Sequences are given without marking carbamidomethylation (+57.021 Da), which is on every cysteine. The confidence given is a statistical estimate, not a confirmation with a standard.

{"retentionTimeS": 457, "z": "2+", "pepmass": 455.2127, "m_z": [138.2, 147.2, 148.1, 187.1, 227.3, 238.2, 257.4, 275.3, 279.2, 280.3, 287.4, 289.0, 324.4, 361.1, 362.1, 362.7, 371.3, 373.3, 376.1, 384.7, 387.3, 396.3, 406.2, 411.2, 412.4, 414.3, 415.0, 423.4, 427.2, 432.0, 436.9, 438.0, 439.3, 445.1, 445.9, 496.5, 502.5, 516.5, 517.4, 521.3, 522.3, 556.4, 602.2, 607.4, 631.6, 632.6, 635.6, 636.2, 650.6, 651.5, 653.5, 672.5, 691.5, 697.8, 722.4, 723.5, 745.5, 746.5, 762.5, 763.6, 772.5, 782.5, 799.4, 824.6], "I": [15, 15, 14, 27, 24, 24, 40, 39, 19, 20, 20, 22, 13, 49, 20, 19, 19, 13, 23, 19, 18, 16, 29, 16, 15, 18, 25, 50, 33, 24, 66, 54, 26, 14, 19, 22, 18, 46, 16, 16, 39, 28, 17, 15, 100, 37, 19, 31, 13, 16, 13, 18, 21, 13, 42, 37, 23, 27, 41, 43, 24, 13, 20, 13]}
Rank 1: M(ox)MDQIQK (prob. 95%)
Molecular formula: C36H64N10O13S2
Precursor error: +1.4 ppm
Matched intensity: 28%
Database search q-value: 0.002
Neutral mass: 908.411 Da
Residues whose order the peaks leave open: none
Interpreted peaks: {"y1": 147.2, "y2": 275.3, "y4": 516.5, "y5": 631.6, "y6": 762.5, "b2": 279.2, "b4": 522.3, "b6": 763.6, "y2-H2O": 257.4, "b6-H2O or y6-NH3": 745.5, "y4 M+1": 517.4, "y5 M+1": 632.6}

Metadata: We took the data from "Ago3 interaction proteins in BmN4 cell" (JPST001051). Sample origin: Bombyx mori. The sample: strain: BmN4; material: cell lysate; extract: anti-Ago3 immunoprecipitate. Enzyme: trypsin. Recorded with CID fragmentation (instrument: LTQ Orbitrap Velos). Fragments were measured at unit resolution, so match them within 0.5 m/z.